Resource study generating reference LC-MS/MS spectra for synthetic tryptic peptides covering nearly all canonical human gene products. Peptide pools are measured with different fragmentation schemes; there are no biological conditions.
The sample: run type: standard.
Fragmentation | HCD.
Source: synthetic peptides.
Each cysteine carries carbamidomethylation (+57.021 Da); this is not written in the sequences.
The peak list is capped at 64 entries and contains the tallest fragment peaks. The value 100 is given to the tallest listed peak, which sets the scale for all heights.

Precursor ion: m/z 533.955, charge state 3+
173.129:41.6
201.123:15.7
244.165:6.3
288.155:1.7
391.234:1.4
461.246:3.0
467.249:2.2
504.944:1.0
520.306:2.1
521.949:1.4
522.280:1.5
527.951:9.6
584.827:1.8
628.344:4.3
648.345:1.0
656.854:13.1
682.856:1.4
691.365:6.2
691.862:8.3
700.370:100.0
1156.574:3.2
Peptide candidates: {"SLSGSEGNHVKLFPK": "almost certain, 99%"}
Molecular formula: C71H114N20O22; Theoretical neutral mass: 1598.8417 Da; Share of listed intensity explained: 95%
Peak identities: 173.129 is a2, 201.123 is b2, 244.165 is y2, 288.155 is b3, 391.234 is y3, 467.249 is y13+++, 504.944 is y14+++, 520.306 is y9++, 527.951 is precursor-H2O+++, 584.827 is y10++, 628.344 is y11++, 648.345 is y12-NH3++, 656.854 is y12++, 691.365 is y13-H2O++, 691.862 is y13-NH3++, 700.370 is y13++